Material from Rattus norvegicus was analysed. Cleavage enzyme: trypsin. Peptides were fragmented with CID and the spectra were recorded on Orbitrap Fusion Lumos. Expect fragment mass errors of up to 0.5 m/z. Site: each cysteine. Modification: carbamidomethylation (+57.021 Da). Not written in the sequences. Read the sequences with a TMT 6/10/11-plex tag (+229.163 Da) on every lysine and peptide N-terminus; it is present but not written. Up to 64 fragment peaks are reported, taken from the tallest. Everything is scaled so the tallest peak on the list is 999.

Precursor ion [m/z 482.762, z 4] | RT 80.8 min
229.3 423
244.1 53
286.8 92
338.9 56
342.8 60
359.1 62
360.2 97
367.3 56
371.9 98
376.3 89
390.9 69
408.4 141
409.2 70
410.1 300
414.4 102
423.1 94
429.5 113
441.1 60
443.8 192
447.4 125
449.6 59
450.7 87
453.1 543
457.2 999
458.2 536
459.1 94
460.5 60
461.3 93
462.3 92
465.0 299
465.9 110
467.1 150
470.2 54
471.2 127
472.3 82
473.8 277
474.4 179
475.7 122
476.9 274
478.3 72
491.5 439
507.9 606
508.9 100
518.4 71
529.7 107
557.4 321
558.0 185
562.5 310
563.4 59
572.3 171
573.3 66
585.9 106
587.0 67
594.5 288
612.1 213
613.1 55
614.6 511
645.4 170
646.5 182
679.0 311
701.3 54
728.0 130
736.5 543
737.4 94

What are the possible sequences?
HIINHAVVNEDPNAR (confidence 0.99)

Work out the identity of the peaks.
ion	m/z
y4++	229.3
y5++	286.8
y3	360.2
b1	367.3
y7++	408.4
b9+++	410.1
b10+++	453.1
y4	457.2
b11+++	491.5
b7++	507.9
b8++	557.4
y5	572.3
y5 M+1	573.3
b9++	614.6
b10++	679.0
y6	701.3
b11++	736.5

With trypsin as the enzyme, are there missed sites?
None.

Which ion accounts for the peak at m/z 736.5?
The signal at m/z 736.5 corresponds to b11++, namely the first 11 residues (HIINHAVVNED), charge 2+.